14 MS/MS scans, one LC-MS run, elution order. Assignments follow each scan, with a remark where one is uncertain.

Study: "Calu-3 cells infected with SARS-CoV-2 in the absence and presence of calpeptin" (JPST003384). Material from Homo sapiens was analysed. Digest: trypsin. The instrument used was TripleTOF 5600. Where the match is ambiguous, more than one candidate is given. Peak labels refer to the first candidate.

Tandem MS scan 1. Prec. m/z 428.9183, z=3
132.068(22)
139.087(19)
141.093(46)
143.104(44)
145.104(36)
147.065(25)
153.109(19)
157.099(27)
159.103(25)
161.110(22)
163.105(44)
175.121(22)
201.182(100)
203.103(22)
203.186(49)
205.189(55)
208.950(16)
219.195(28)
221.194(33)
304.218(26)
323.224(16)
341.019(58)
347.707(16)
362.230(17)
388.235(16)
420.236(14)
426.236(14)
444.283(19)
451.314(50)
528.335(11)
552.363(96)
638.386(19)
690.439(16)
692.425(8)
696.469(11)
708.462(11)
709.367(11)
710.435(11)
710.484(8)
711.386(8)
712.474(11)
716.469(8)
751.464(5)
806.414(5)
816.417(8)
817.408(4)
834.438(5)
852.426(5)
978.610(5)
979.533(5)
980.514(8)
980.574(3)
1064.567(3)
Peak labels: nothing assigned
Candidate: no peptide assigned
Precursor neutral mass: 1283.733 Da

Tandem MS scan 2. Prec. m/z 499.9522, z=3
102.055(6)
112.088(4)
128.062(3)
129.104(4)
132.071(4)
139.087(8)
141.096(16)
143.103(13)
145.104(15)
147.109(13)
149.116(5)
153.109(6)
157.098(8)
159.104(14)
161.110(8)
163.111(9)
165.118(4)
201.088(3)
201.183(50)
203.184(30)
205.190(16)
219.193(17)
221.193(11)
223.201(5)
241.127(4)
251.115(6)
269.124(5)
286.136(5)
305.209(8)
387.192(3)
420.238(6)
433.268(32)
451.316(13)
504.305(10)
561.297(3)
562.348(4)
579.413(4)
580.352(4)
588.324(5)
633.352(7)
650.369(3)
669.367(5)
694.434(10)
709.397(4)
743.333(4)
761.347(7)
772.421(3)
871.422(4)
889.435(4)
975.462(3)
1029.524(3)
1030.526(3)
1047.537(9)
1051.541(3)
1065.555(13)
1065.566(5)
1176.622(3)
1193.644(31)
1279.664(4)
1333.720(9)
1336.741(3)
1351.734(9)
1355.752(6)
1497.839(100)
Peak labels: 451.316 is y1+ +K(+304.21) | 580.352 is y2+ +E | 709.397 is y3+ +E | 1065.566 is y6+ +AER | 433.268 is b1+ +(+304.21)-Q | 504.305 is b2+ +A | 633.352 is b3+ +E | 1047.537 is b6+ +REE | 562.348 is y2-H2O+ | 772.421 is b4-NH3+ | 1029.524 is b6-H2O+ | 1030.526 is b6-NH3+ | 1497.839 is precursor+ | 102.055 is immonium E | 305.209 is cleaved tag
Candidate: (+304.21)-QAEREEK(+304.21) - very high, 99%
Mods: an iTRAQ 8-plex tag on the N-terminus and an iTRAQ 8-plex tag on K7
Precursor neutral mass: 1496.835 Da
Residues whose order the peaks leave open: none

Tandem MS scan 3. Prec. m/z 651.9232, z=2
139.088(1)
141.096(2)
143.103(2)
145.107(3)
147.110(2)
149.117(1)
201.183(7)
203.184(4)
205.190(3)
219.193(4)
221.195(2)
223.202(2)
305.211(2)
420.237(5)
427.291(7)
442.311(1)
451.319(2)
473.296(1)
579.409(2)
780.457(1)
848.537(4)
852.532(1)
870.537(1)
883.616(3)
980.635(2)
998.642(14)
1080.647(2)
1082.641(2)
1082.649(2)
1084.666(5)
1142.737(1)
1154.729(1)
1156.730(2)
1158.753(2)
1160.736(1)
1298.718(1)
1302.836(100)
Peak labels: nothing assigned
Candidate: unknown
Precursor neutral mass: 1301.832 Da

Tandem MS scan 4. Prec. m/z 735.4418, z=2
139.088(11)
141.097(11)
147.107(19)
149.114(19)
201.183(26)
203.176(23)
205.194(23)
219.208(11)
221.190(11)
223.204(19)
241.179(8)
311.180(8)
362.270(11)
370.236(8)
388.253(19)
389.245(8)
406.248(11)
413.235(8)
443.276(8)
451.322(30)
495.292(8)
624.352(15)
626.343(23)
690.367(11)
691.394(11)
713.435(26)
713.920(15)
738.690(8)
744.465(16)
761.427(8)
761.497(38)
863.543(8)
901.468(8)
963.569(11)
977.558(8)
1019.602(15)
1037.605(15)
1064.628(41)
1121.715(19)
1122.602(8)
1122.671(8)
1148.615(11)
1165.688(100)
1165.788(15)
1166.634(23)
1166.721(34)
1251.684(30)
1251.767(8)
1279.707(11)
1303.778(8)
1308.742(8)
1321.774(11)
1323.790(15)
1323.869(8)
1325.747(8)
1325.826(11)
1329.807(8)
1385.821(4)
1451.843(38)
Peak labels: nothing assigned
Candidate: unidentified
Precursor neutral mass: 1468.869 Da

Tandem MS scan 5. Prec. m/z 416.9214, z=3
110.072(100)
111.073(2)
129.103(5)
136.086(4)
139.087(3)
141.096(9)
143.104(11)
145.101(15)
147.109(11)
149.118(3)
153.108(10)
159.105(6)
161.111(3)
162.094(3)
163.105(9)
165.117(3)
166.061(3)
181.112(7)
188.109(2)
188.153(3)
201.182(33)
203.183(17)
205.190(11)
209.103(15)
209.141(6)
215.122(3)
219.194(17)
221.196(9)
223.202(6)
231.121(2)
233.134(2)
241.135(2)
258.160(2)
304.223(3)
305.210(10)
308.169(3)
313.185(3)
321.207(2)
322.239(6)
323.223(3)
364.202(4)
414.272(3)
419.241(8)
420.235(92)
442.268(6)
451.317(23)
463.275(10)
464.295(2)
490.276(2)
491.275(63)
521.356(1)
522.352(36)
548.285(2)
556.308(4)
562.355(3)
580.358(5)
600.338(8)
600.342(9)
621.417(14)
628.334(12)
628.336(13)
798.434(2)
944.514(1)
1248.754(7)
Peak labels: nothing assigned
Candidate: no reliable match
Precursor neutral mass: 1247.742 Da

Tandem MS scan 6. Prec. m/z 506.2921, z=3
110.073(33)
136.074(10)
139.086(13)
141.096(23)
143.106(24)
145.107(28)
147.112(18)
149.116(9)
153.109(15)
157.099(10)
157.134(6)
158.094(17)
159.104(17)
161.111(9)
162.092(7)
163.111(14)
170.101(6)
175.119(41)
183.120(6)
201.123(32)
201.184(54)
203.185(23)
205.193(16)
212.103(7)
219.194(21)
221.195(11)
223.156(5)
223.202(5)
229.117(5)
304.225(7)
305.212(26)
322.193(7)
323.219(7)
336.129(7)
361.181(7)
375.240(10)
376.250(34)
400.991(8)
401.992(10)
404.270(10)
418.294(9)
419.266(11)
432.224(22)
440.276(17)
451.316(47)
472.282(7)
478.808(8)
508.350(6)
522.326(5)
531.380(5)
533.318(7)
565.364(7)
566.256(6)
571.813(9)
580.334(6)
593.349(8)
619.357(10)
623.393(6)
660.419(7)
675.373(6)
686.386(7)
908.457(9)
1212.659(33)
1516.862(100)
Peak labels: nothing assigned
Candidate: unassigned
Precursor neutral mass: 1515.854 Da

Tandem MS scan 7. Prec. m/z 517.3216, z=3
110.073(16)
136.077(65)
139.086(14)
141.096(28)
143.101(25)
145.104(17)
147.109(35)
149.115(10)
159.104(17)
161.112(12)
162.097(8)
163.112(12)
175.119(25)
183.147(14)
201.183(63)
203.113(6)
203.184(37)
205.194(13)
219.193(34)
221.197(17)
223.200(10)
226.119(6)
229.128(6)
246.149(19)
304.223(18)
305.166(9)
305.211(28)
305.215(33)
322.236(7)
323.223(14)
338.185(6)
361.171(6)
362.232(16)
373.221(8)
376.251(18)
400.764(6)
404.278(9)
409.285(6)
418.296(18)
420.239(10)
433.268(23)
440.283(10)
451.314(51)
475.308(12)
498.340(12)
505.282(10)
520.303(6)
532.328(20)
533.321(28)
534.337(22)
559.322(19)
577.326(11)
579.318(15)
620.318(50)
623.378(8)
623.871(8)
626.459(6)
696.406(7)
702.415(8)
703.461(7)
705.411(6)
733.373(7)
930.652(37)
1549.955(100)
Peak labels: 451.314 is y1+ +K(+304.21) | 409.285 is y4++ +PLR | 930.652 is y5+ +L | 376.251 is b1+ +(+304.21)-A | 620.318 is b3+ +ED | 400.764 is y4-NH3++ | 1549.955 is precursor+ | 305.215 is cleaved tag
Candidate: (+304.21)-AEDLPLRK(+304.21) - low, 45%
Precursor neutral mass: 1548.943 Da

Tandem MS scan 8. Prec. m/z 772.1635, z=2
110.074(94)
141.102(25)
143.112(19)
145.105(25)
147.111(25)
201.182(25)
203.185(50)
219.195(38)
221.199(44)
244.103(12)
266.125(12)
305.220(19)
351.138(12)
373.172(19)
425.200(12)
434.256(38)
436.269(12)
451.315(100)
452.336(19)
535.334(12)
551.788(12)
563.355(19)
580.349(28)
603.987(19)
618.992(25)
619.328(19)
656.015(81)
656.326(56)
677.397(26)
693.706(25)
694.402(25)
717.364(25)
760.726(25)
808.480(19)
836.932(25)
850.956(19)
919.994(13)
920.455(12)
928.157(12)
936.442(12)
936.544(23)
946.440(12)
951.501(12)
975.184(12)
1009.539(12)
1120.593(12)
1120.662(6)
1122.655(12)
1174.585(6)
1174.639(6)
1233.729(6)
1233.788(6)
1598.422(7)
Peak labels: nothing assigned
Candidate: not identified
Precursor neutral mass: 1542.312 Da

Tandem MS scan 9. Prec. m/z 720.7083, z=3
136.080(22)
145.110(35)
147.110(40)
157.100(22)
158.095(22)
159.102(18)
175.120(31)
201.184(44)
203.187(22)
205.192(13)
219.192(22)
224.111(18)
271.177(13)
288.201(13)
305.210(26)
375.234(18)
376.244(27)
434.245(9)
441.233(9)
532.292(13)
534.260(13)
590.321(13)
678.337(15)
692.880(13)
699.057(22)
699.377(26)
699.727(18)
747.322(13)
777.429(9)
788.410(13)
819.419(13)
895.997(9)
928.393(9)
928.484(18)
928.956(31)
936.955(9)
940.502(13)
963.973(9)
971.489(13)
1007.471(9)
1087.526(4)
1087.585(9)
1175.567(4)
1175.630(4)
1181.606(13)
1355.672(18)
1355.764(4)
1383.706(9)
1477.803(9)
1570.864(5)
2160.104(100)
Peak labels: 175.120 is y1+ +R | 288.201 is y2+ +I | 375.234 is y3+ +S | 678.337 is y6+ +SSE | 1087.526 is y9+ +FYV | 1355.672 is y12+ +PGN | 1383.706 is b9+ | 936.955 is b14++ | 158.095 is y1-NH3+ | 271.177 is y2-NH3+ | 788.410 is b4-NH3+ | 2160.104 is precursor+ | 305.210 is cleaved tag
Candidate: (+304.21)-SQERPGNFYVSSESIR - high, 85%
Mods: an iTRAQ 8-plex tag on the N-terminus
Precursor neutral mass: 2159.103 Da
Residues whose order the peaks leave open: S1-R4, P5-N7, F8-Y9, S11-E13

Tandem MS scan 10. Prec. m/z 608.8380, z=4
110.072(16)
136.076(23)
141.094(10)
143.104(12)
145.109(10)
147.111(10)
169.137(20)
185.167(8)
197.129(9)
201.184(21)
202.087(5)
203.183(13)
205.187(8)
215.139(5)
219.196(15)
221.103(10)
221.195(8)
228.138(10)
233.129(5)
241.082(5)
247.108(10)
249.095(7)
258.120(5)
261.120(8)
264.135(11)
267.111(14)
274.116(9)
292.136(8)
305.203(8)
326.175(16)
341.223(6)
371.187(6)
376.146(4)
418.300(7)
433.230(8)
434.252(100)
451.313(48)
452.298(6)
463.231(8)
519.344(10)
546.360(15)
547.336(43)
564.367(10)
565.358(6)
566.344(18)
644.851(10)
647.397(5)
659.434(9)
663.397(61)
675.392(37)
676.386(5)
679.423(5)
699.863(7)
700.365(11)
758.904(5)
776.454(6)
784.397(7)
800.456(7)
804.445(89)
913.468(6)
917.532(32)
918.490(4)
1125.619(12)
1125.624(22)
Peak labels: 451.313 is y1+ +K(+304.21) | 566.344 is y2+ +D | 663.397 is y3+ +P | 800.456 is y4+ +H | 1125.619 is y7+ +PVE | 644.851 is y8++ +Y | 434.252 is b1+ +(+304.21)-E | 547.336 is b2+ +L | 675.392 is b3+ +Q | 804.445 is b4+ +E | 917.532 is b5+ +L | 699.863 is y9-H2O++ | 700.365 is y9-NH3++ | 519.344 is a2+ | 647.397 is a3+ | 197.129 is internal PV | 463.231 is internal PVEH | 110.072 is immonium H | 136.076 is immonium Y
Candidate: (+304.21)-ELQELVQYPVEHPDK(+304.21) - very high, 99%
Mods: an iTRAQ 8-plex tag on the N-terminus and an iTRAQ 8-plex tag on K15
Precursor neutral mass: 2431.323 Da
Residues whose order the peaks leave open: V6-Q7, P9-E11

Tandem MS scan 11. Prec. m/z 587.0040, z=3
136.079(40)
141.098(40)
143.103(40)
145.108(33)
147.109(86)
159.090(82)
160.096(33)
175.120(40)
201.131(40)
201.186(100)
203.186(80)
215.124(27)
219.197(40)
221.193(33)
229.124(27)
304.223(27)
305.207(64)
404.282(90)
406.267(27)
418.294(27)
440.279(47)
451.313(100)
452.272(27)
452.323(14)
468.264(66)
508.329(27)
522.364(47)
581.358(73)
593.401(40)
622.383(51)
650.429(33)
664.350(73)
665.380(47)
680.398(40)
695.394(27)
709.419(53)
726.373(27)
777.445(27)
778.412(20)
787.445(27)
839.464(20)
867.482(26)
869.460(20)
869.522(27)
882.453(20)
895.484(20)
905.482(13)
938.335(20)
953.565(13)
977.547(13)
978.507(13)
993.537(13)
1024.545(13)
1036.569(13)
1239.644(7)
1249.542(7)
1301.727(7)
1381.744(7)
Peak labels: 451.313 is y1+ +K(+304.21) | 622.383 is y3+ +GN | 581.358 is b2+ +(+304.21)-YL | 709.419 is b3+ +Q | 895.484 is b4+ +W | 1024.545 is b5+ +E | 440.279 is a1+ | 136.079 is immonium Y | 159.090 is immonium W
Candidate: (+304.21)-YLQWEIGNK(+304.21) - moderate, 75%
Precursor neutral mass: 1757.990 Da

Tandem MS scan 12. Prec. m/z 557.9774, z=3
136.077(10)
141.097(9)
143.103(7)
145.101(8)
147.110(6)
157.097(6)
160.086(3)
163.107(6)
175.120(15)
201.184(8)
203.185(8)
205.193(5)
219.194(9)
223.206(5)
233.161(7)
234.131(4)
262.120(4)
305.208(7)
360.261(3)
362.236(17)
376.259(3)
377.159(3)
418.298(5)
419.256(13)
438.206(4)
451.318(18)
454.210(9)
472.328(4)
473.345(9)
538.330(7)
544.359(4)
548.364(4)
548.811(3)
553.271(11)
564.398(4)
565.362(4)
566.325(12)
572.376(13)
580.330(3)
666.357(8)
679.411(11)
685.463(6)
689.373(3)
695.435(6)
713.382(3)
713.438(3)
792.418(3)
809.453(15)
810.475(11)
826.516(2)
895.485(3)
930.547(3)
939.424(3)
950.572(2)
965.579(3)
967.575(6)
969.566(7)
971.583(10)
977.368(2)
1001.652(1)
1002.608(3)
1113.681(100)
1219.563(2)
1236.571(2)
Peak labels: nothing assigned
Candidate: unassigned
Precursor neutral mass: 1670.910 Da

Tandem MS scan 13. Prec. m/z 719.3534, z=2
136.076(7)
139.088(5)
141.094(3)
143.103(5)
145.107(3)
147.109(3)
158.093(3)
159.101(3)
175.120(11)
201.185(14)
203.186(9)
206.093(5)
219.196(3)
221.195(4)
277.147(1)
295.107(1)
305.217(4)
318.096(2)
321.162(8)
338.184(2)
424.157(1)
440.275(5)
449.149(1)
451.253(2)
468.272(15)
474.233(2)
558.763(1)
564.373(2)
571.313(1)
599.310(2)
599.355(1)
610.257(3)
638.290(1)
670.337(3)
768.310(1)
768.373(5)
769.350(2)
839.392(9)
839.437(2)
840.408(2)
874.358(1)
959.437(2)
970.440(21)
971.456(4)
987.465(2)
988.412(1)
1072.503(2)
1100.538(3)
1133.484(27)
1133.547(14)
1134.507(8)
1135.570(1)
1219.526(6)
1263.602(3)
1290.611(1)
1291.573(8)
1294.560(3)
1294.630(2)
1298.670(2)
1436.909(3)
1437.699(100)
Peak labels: 175.120 is y1+ +R | 338.184 is y2+ +Y | 768.373 is y6+ | 970.440 is y8+ +SD | 468.272 is b1+ +(+304.21)-Y | 670.337 is b3+ +SD | 1100.538 is b7+ | 1263.602 is b8+ +Y | 158.093 is y1-NH3+ | 321.162 is y2-NH3+ | 840.408 is b5-CH4SO+ | 440.275 is a1+ | 1437.699 is precursor+ | 136.076 is immonium Y
Candidate: (+304.21)-YSDM(+15.99)SPVYR - low, 40%
Precursor neutral mass: 1436.692 Da

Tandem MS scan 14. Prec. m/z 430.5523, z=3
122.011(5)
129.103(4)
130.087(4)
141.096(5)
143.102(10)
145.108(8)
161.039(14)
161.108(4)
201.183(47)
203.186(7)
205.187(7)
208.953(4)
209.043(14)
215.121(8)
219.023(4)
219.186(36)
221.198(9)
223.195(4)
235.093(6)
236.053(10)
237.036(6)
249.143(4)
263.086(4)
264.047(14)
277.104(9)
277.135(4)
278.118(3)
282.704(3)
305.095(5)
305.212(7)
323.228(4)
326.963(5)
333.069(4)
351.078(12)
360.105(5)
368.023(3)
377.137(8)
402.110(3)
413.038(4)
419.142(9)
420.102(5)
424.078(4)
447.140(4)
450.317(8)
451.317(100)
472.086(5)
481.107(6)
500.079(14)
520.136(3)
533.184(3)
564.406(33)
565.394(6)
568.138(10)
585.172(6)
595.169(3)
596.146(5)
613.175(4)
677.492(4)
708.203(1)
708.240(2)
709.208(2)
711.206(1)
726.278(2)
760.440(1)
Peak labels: nothing assigned
Candidate: unidentified
Precursor neutral mass: 1288.635 Da